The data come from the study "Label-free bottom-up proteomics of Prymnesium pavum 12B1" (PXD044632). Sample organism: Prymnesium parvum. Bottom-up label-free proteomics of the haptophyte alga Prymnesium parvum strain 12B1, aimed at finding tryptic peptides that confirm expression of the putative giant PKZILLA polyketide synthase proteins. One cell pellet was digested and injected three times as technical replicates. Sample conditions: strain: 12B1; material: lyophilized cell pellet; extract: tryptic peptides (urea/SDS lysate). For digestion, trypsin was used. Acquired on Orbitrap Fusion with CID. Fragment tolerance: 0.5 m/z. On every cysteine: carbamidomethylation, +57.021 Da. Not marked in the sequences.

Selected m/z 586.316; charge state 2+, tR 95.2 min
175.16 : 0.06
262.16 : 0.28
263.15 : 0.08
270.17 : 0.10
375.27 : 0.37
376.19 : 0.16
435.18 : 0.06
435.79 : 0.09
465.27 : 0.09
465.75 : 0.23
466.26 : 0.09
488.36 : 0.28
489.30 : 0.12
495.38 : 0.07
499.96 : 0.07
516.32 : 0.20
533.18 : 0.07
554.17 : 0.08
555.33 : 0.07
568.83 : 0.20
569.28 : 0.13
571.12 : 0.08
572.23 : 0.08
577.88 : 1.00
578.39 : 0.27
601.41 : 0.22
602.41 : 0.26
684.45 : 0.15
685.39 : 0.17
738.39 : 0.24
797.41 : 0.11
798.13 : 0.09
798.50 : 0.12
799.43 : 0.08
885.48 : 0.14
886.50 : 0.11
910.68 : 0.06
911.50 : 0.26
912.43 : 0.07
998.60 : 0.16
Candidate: [+27.9949]-TDGPTALILSR 85%
PTMs: formylation on the N-terminus
Elemental formula: C50H86N14O18
Theoretical neutral mass: 1170.6245 Da
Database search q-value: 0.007
Protein match: Transketolase (AB1Y20_001619, A0AB34K965)
Protein's organism: Prymnesium parvum
Order not shown by the fragments: T1-G3, P4-A6
Ion assignments:
- y1, 175.16
- y2, 262.16
- y3, 375.27
- y4, 488.36
- y5, 601.41
- y8++, 435.79
- b6, 571.12
- b7, 684.45
- b8, 797.41